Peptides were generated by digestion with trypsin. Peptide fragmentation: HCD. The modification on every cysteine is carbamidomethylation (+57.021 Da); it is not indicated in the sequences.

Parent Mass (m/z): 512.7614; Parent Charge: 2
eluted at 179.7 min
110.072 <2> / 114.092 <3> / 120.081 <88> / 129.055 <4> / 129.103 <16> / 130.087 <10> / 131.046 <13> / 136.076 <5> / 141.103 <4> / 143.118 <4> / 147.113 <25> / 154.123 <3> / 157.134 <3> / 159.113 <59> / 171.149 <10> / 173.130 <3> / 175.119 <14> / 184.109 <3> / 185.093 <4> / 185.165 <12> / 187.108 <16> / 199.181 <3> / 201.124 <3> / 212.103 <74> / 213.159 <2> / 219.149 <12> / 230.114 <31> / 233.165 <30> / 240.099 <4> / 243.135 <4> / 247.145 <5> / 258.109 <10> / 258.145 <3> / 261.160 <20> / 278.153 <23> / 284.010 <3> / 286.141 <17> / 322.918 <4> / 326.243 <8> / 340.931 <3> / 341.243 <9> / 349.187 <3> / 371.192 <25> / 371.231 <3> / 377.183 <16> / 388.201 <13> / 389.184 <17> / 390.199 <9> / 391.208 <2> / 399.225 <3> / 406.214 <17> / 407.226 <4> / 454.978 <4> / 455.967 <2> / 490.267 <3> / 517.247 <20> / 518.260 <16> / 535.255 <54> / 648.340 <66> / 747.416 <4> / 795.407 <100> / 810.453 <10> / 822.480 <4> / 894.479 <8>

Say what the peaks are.
| m/z | ion |
|---|---|
| 147.113 | y1 +K |
| 278.153 | y2 +M |
| 406.214 | y3 +Q |
| 535.255 | y4 +E |
| 648.340 | y5 +L |
| 795.407 | y6 +F |
| 894.479 | y7 +V |
| 131.046 | b1 +[Carbamyl]-S |
| 230.114 | b2 +V |
| 377.183 | b3 +F |
| 490.267 | b4 +L |
| 129.103 | y1-H2O |
| 130.087 | y1-NH3 |
| 388.201 | y3-H2O |
| 389.184 | y3-NH3 |
| 517.247 | y4-H2O |
| 212.103 | b2-H2O |
| 349.187 | a3 |
| 219.149 | internal VF-CO |
| 233.165 | internal FL-CO |
| 240.099 | internal EQ-H2O |
| 243.135 | internal LE |
| 247.145 | internal VF |
| 258.109 | internal EQ |
| 261.160 | internal FL |
| 371.192 | internal LEQ |
| 518.260 | internal FLEQ |
| 120.081 | F immonium |

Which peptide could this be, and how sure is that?
#1 [Carbamyl]-SVFLEQMK, confident, 99%

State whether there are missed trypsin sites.
No missed cleavages.

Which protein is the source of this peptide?
eIF5-mimic protein 2 (BZW1, Q7L1Q6), residues 391 to 398.

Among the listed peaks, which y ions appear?
y1, y2, y3, y4, y5, y6 and y7.

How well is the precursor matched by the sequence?
Since the calculated m/z is 512.7602, the error works out to +2.3 ppm.